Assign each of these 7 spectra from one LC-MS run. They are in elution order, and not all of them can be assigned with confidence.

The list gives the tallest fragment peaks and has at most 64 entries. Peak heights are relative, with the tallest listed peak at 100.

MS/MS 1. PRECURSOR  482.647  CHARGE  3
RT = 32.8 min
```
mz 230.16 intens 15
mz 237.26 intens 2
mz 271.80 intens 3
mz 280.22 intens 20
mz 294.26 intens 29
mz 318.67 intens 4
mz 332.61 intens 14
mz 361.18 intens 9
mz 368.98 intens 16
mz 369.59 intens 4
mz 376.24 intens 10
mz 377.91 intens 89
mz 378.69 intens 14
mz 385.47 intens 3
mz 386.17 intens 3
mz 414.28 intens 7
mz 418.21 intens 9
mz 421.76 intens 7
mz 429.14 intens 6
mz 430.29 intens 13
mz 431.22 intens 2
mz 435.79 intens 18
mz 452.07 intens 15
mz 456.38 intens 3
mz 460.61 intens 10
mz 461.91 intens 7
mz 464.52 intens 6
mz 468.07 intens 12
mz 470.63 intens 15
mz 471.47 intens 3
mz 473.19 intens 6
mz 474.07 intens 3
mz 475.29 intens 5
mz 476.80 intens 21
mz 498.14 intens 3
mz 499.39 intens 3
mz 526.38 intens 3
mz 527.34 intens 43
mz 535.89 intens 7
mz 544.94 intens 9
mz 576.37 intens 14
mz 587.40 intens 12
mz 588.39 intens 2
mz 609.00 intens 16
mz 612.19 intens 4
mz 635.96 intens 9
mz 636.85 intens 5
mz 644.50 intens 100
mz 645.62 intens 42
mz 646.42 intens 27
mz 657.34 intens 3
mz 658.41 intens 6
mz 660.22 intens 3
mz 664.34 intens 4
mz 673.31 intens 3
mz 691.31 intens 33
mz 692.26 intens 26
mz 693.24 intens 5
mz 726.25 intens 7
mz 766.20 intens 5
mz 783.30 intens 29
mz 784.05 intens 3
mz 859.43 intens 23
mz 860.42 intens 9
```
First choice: [TMT6plex]-K[TMT6plex]PGETVK[TMT6plex], very likely
Molecular formula: C57[13C]12H119N12[15N]3O17 | Calculated monoisotopic mass: 1444.9222 Da | Stretches of unproven order: P2-E4
Fragment assignments: y1 376.24, y2 475.29, y3 576.37, y6 859.43, y6^2+ 430.29, b1 587.40, b1^2+ 294.26, b4^2+ 435.79, b6^2+ 535.89, p-H2O^3+ 476.80, b1 isotope 588.39, y6 isotope 860.42

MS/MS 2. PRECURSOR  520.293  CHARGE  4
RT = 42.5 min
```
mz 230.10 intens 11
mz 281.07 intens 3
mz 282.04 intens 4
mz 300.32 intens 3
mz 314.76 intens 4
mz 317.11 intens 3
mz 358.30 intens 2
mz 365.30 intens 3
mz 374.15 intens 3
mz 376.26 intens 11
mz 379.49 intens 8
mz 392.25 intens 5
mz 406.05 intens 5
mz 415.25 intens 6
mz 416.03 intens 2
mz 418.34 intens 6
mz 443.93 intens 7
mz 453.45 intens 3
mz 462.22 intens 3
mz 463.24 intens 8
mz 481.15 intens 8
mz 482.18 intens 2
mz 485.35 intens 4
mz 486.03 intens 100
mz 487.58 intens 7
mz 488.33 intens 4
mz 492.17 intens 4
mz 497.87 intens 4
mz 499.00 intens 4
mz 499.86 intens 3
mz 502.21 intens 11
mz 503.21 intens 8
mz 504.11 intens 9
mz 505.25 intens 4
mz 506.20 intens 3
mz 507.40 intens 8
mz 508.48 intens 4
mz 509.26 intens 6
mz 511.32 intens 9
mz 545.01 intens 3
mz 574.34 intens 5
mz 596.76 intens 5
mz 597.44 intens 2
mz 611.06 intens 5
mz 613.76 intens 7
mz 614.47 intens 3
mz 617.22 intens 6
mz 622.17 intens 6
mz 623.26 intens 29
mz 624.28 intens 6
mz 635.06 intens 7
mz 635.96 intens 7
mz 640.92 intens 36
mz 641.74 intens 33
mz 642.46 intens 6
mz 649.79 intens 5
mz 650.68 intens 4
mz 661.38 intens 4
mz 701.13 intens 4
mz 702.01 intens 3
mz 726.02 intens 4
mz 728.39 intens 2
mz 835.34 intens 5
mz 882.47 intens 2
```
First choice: [TMT6plex]-RIEEEK[TMT6plex]PDC[Carbamidomethyl]SK[TMT6plex], near certain
Molecular formula: C80[13C]12H155N20[15N]3O28S | Calculated monoisotopic mass: 2077.1446 Da | Stretches of unproven order: R1-E4, E5-K6, P7-D8
Fragment assignments: y1 376.26, y2 463.24, y3 623.26, y5 835.34, b4^2+ 379.49, b8^3+ 486.03, b2-H2O 481.15, y3 isotope 624.28

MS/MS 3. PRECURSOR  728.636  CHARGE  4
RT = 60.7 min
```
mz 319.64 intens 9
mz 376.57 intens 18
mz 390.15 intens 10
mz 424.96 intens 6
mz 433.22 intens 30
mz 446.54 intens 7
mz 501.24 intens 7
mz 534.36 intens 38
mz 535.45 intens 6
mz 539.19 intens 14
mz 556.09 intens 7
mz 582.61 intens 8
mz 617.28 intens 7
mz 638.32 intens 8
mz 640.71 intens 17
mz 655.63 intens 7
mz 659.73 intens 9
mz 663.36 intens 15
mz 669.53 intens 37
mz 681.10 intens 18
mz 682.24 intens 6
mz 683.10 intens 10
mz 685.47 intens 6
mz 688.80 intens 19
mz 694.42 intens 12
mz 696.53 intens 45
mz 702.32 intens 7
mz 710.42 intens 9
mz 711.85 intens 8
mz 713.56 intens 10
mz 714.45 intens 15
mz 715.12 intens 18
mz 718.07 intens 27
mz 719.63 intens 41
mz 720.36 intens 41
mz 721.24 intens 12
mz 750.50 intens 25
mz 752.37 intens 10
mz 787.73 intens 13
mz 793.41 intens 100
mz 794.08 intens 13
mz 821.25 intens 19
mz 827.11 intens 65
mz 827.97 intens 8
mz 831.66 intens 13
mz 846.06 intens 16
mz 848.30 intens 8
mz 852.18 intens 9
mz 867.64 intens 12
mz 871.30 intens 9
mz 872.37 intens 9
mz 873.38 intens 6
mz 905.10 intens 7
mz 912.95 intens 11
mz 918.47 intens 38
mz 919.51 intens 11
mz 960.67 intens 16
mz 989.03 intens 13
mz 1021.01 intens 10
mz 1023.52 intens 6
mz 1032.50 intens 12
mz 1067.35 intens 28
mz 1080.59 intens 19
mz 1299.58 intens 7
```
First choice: [TMT6plex]-AAEHNPMK[TMT6plex]PEVAGEGSQGETGK[TMT6plex], near certain
Molecular formula: C115[13C]12H206N31[15N]3O41S | Calculated monoisotopic mass: 2910.5114 Da | Stretches of unproven order: A2-E3, P6-K8, E10-A12, G13-E14, G21-K22
Fragment assignments: y2 433.22, y3 534.36, y4 663.36, y5 720.36, y6 848.30, y17^2+ 1080.59, y21^3+ 871.30, b3 501.24, b4 638.32, b4^2+ 319.64, b5 752.37, b8^2+ 669.53, b9^2+ 718.07, b12^2+ 867.64, b14^2+ 960.67, b15^2+ 989.03, b18^3+ 750.50, b19^3+ 793.41, b20^3+ 827.11, y5-H2O 702.32, y7-NH3 918.47, b16^2+ or y16^2+ 1032.50, y3 isotope 535.45, y5 isotope 721.24, y7-NH3 isotope 919.51

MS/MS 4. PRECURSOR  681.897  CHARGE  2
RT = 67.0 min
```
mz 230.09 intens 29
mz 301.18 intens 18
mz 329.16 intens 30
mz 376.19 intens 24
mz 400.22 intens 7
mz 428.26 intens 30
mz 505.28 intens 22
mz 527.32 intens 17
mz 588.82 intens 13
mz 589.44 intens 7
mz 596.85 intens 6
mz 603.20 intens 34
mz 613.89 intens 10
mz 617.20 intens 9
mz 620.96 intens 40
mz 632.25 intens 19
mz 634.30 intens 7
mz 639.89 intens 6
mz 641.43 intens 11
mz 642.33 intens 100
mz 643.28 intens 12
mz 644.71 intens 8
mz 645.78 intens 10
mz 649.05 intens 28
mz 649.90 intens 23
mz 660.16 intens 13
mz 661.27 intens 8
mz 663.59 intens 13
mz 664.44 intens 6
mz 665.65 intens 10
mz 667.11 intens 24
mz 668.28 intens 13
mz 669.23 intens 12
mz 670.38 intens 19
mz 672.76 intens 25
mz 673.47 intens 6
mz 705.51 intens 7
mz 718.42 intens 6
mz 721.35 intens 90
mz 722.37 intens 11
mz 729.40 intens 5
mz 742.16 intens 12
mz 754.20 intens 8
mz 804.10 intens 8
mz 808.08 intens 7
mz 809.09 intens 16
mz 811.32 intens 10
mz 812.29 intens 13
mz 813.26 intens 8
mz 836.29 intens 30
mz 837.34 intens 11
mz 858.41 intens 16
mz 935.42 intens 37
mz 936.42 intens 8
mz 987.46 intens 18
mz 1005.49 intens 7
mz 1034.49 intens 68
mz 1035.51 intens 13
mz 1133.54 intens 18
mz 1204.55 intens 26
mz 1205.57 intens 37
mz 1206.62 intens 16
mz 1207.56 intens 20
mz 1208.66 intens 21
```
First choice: [TMT6plex]-VVVDSEEK[TMT6plex], near certain
Molecular formula: C54[13C]8H105N11[15N]2O20 | Calculated monoisotopic mass: 1361.7808 Da | Stretches of unproven order: none
Fragment assignments: y1 376.19, y2 505.28, y3 634.30, y4 721.35, y5 836.29, y6 935.42, y7 1034.49, b1 329.16, b2 428.26, b3 527.32, b4 642.33, b5 729.40, b6 858.41, b7 987.46, a1 301.18, a2 400.22, p-H2O^2+ 672.76, b4 isotope 643.28, y4 isotope 722.37, y5 isotope 837.34, y6 isotope 936.42, y7 isotope 1035.51

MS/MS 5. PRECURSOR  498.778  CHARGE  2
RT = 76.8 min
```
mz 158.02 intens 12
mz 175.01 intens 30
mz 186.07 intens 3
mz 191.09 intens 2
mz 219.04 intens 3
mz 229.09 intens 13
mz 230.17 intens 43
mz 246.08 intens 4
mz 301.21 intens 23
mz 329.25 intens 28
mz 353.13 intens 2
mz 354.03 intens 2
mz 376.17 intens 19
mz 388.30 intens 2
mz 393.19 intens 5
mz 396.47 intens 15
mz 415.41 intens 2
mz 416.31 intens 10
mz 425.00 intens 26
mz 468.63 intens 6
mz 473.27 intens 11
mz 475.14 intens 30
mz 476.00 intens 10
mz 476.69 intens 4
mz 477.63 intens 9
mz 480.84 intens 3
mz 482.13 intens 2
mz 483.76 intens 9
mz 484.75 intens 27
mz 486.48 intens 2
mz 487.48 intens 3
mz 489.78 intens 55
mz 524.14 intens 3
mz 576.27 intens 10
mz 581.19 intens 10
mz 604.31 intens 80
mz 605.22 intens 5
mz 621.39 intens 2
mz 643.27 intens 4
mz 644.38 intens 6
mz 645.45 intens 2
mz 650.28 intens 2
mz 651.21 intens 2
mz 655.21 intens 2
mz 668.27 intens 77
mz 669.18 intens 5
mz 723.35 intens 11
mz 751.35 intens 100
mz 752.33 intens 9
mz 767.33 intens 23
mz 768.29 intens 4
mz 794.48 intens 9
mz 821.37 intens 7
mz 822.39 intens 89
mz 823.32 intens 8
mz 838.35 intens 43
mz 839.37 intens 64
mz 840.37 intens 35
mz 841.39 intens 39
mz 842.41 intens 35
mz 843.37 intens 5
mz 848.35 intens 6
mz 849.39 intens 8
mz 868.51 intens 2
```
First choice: [TMT6plex]-VSGMFAR, near certain
Molecular formula: C41[13C]4H74N11[15N]O11S | Calculated monoisotopic mass: 995.5425 Da | Stretches of unproven order: none
Fragment assignments: y1 175.01, y2 246.08, y3 393.19, y4 524.14, y5 581.19, y6 668.27, b1 329.25, b2 416.31, b3 473.27, b4 604.31, b5 751.35, b6 822.39, y1-NH3 158.02, y2-NH3 229.09, y3-NH3 376.17, y6-H2O 650.28, y6-NH3 651.21, a1 301.21, a2 388.30, a4 576.27, a5 723.35, p-H2O^2+ 489.78, b4 isotope 605.22, y6 isotope 669.18, b5 isotope 752.33, b6 isotope 823.32

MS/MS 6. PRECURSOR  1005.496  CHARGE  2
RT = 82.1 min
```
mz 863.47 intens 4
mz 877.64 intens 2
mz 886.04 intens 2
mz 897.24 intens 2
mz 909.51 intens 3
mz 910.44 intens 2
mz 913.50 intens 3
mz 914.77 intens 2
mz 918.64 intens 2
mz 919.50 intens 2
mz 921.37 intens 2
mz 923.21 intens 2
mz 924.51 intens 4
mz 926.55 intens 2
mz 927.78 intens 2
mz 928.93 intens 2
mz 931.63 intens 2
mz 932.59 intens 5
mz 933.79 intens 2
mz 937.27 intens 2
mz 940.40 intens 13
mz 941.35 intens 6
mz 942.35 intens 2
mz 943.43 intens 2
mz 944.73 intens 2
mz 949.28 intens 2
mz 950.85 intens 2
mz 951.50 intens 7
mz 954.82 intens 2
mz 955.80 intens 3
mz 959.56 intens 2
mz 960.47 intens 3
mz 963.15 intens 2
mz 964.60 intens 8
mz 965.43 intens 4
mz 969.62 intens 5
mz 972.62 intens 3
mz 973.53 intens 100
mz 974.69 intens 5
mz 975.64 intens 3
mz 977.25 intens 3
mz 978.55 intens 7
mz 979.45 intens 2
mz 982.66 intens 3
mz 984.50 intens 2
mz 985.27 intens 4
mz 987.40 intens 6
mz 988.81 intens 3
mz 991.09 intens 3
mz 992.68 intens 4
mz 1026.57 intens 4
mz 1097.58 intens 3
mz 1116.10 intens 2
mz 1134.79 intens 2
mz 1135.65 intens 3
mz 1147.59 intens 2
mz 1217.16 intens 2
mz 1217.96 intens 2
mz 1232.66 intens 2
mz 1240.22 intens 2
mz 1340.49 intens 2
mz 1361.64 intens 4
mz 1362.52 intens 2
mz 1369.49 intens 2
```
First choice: [TMT6plex]-GM[Oxidation]ATC[Carbamidomethyl]FAYGQTGSGK[TMT6plex], toss-up
Fragment assignments: y7 863.47, y8 1026.57, y9 1097.58, b6 913.50, b7 984.50, b8 1147.59

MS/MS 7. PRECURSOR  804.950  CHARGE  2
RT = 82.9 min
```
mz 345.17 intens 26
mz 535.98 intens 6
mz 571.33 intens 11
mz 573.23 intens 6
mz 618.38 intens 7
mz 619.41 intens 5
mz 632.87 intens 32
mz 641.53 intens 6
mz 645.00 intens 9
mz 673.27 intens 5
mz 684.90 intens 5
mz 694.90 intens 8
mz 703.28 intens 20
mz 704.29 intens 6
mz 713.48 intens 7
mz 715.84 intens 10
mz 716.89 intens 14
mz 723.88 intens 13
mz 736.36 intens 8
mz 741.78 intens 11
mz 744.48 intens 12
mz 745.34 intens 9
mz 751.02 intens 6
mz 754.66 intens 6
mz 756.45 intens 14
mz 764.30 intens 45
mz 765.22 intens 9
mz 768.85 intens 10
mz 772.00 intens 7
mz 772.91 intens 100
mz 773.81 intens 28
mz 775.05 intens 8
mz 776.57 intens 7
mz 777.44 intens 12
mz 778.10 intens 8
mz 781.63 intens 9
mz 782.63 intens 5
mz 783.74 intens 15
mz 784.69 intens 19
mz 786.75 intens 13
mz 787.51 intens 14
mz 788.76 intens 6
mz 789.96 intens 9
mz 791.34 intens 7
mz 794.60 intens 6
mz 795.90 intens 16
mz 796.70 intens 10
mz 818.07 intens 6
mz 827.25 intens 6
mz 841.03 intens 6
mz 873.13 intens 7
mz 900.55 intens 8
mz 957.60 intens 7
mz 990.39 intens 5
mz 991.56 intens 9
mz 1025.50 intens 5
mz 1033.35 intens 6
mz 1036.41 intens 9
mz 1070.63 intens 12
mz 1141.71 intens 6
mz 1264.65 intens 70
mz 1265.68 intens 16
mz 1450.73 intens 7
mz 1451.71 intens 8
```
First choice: [TMT6plex]-DPPLQSASPALQR, very likely
Molecular formula: C67[13C]4H118N19[15N]O22 | Calculated monoisotopic mass: 1607.8834 Da | Stretches of unproven order: Q5-S8, P9-R13
Fragment assignments: y9 957.60, y10 1070.63, y10^2+ 535.98, y12 1264.65, y12^2+ 632.87, b1 345.17, b8 1025.50, p-H2O^2+ 795.90, y12 isotope 1265.68

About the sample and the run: Sample species: Mus musculus. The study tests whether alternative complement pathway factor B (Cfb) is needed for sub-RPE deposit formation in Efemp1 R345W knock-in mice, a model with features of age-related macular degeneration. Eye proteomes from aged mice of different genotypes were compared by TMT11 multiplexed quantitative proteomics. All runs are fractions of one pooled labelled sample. Protease used: trypsin. The measurements used Orbitrap Fusion Lumos as the mass spectrometer and CID for fragmentation. Fragments were measured at unit resolution, so match them within 0.5 m/z.